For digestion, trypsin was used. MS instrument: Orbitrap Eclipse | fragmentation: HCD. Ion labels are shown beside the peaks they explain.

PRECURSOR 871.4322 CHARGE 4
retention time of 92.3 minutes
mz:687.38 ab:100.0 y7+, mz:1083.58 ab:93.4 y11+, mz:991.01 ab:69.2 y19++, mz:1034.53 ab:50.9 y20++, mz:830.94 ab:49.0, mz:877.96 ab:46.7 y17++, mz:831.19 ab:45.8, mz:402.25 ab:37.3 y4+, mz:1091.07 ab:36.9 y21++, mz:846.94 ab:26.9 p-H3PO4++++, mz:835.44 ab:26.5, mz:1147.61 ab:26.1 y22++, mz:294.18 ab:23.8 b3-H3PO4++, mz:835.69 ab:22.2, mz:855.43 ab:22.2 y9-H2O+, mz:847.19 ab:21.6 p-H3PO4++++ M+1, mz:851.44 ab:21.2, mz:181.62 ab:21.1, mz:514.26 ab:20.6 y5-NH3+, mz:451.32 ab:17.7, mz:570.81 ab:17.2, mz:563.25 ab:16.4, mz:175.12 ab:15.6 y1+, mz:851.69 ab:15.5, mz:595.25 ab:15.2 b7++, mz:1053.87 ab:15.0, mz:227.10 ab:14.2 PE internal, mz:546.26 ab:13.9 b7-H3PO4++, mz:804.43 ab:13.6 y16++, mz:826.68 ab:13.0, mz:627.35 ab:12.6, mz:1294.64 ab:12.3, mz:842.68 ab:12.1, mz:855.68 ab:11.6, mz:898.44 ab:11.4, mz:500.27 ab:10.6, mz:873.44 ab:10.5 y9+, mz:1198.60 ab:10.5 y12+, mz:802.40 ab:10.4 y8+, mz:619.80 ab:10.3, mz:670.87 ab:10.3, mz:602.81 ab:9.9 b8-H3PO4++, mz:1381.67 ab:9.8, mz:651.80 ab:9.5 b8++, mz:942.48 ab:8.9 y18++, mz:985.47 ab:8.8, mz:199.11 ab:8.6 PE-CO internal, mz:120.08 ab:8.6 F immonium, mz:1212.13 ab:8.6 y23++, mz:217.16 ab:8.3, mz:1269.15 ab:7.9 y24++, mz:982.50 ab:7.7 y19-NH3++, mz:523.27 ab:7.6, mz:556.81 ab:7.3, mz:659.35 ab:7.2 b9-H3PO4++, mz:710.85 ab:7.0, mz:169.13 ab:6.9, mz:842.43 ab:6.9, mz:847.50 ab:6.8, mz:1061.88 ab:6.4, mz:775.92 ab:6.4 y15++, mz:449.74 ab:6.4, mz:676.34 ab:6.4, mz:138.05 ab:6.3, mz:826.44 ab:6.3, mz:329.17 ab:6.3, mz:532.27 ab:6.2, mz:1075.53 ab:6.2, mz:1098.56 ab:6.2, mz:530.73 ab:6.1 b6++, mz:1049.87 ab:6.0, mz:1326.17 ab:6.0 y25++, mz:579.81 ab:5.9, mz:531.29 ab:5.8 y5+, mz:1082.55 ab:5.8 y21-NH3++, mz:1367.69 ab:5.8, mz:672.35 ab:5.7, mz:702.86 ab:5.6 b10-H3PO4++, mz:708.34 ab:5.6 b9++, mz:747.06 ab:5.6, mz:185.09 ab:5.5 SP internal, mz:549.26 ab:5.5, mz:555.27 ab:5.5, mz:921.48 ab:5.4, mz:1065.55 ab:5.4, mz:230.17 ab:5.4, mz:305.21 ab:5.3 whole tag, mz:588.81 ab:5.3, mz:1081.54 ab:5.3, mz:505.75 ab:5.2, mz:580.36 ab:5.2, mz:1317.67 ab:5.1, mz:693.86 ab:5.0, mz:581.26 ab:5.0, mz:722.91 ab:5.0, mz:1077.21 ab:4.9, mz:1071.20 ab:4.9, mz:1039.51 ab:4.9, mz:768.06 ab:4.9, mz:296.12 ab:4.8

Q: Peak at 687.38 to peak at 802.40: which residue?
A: The step is 115.02; aspartate (D) has residue mass 115.03 and matches it.

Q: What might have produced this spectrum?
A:
1. (tmtpro)-RGS(ph)M(ox)NNELLSPEFGPVRDPLADGVEGLGR | 0.99

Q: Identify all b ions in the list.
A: b6, b7, b8 and b9.